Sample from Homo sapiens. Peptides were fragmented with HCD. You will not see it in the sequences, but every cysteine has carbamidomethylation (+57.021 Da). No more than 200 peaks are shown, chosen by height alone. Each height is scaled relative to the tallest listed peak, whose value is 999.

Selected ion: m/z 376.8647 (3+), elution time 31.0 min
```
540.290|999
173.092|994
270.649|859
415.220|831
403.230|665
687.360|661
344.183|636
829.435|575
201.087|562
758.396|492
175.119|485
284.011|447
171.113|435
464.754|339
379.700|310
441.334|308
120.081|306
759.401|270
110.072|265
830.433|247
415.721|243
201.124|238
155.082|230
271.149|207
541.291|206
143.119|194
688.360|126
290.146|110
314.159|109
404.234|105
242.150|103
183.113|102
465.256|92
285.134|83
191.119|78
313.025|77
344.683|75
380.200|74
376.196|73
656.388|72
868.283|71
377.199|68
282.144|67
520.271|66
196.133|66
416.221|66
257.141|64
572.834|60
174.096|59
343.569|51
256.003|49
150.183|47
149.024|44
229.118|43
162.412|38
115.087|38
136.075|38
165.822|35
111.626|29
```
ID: AEVAAFHLDR
Certainty: high
Modified residues: none; Chemical formula: C50H77N15O15; Intensity explained: 85%; Bond coverage: 8 of 9
Marked peaks:
y1: 175.119
y2: 290.146
y3: 403.230
y4: 540.290
y4++: 270.649
y5: 687.360
y5++: 344.183
y6: 758.396
y6++: 379.700
y7: 829.435
y7++: 415.220
y8++: 464.754
b2: 201.087
y9-H2O++: 520.271
b3-H2O: 282.144
a2: 173.092
internal-VA-CO: 143.119
internal-VA: 171.113
internal-EV-CO: 201.124
internal-EV: 229.118
internal-VAA: 242.150
internal-FH-CO: 257.141
internal-FH: 285.134
immonium H: 110.072
immonium F: 120.081
a2 isotope: 174.096
y4++ isotope: 271.149
y5++ isotope: 344.683
y6++ isotope: 380.200
y3 isotope: 404.234
y7++ isotope: 415.721
y7++ 2nd isotope: 416.221
y8++ isotope: 465.256
y4 isotope: 541.291
y5 isotope: 688.360
y6 isotope: 759.401
y7 isotope: 830.433